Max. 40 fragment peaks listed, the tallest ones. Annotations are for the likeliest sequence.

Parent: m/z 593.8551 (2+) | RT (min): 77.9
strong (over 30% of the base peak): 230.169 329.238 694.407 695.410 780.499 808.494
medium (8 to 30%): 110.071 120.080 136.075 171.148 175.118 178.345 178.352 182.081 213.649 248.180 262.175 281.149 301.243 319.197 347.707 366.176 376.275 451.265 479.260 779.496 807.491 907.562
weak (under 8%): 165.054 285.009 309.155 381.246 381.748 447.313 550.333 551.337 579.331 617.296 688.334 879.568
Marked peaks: y1 = 182.08; y2 = 281.15; b1 = 329.24; b5 = 694.41; b6 = 807.49; a1 = 301.24; a6 = 779.50; internal PPN = 309.16; internal PPNG = 366.18; internal PPNGL = 479.26; imm(Y) = 136.08; intact tag = 230.17
Interpretation: (tmt)-VPPNGLVVY
Assignment confidence: 0.99
Competing matches: n/a
Modified residues: a TMT 6/10/11-plex tag on the N-terminus
Formula: C54[13C]4H92N11[15N]O14
Calculated mass: 1185.6960 Da
Share of listed intensity explained: 39%
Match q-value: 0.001
Neutral mass: 1185.696 Da
Specificity: one end was not made by the enzyme

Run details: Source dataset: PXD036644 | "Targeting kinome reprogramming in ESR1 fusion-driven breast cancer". Organisms in this study: Homo sapiens and Mus musculus. Recorded for this sample: material: patient-derived xenograft tumor; clinical group: ER-positive breast cancer; fraction: 05. The protease used was trypsin. The mass spectrometer used was LTQ Orbitrap, with HCD as the fragmentation method.